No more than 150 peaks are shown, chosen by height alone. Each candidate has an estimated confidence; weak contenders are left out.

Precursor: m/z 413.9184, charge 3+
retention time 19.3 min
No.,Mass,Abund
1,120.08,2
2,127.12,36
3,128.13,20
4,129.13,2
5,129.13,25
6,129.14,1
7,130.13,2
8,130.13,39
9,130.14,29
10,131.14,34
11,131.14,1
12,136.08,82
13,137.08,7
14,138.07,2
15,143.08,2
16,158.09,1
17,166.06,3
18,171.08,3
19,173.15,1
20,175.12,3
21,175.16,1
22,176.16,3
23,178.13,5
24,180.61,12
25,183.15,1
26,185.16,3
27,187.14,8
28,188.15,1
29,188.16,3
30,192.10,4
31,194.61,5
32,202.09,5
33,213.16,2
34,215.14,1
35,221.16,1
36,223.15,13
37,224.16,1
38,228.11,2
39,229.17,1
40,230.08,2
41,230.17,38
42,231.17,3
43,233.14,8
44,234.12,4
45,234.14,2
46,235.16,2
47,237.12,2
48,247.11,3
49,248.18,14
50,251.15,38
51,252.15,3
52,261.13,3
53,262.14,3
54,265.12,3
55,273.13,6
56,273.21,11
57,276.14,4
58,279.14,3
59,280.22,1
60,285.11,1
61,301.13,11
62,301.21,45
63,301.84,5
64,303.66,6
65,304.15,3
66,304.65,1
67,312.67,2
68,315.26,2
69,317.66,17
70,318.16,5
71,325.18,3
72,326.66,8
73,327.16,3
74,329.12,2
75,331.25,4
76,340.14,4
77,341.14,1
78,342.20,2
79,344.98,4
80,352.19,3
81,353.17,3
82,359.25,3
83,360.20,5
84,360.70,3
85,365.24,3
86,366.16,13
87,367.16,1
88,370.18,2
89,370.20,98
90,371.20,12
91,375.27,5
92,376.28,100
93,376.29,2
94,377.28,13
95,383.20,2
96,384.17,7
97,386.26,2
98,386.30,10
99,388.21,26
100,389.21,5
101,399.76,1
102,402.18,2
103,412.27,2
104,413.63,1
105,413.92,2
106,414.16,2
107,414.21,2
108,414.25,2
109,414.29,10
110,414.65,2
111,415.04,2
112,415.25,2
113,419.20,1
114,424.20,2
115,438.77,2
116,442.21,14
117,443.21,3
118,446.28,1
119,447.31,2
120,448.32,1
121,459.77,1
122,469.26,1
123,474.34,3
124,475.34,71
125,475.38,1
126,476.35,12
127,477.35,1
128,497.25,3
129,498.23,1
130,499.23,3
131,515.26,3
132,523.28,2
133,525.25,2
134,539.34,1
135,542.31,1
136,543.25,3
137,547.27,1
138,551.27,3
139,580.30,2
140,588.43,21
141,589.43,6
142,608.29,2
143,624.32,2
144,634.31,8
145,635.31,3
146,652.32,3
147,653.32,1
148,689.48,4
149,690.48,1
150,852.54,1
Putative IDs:
* HLHYTLVK[+229.1629] (confidence 99%)
PTMs: a TMT 6/10/11-plex tag on K8
Bond coverage: 6 of 7
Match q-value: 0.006
Protein match: Alpha-1,4 glucan phosphorylase (Pyg, A0A4P2VS78)
Position in protein: 36-43
Observed mass: 1238.733 Da
Identified fragments: y1 +K[+229.1629] at 376.28 | y2 +V at 475.34 | y3 +L at 588.43 | y4 +T at 689.48 | y5 +Y at 852.54 | b2 +HL at 251.15 | b3 +H at 388.21 | b3²⁺ at 194.61 | b4 +Y at 551.27 | b4²⁺ at 276.14 | b5 +T at 652.32 | b5²⁺ at 326.66 | b6²⁺ +L at 383.20 | y1-NH3 at 359.25 | b2-H2O at 233.14 | b3-H2O at 370.20 | b5-H2O at 634.31 | b5-H2O²⁺ at 317.66 | a2 at 223.15 | a4 at 523.28 | a5 at 624.32 | p³⁺ at 413.92 | int(LV-CO) at 185.16 | int(TL-CO) at 187.14 | int(LV) at 213.16 | int(TL) at 215.14 | int(YT-CO) at 237.12 | int(YT-H2O) at 247.11 | int(YT) at 265.12 | int(HY-CO) at 273.13 | int(HY) at 301.13 | int(HYT-H2O) at 384.17 | int(HYT) at 402.18 | int(LHY) at 414.21 | int(LHYT) at 515.26 | imm. Y at 136.08 | tag ion at 230.17 | reporter at 127.12 | reporter at 128.13 | reporter at 129.13 | reporter at 129.13 | reporter at 129.14 | reporter at 130.13 | reporter at 130.13 | reporter at 130.14 | reporter at 131.14 | reporter at 131.14 | imm. Y M+1 at 137.08 | int(TL-CO) M+1 at 188.15 | a2 M+1 at 224.16 | tag ion M+1 at 231.17 | b2-H2O M+1 at 234.14 | b2 M+1 at 252.15 | b5-H2O²⁺ M+1 at 318.16 | b5²⁺ M+1 at 327.16 | b3-H2O M+1 at 371.20 | y1 M+1 at 377.28 | b3 M+1 at 389.21 | p³⁺ M+1 at 414.25 | y2 M+1 at 476.35 | y2 M+2 at 477.35 | y3 M+1 at 589.43 | b5-H2O M+1 at 635.31 | b5 M+1 at 653.32 | y4 M+1 at 690.48

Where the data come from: In terms of species, the sample is from Haliotis discus hannai. Sample details: run type: fraction series; material: cerebral ganglion; time of day: 00:00 (group D) and 12:00 (group L) mixed in TMT set. The digesting enzyme was trypsin. Instrument used: LTQ FT. Fragmentation used: HCD.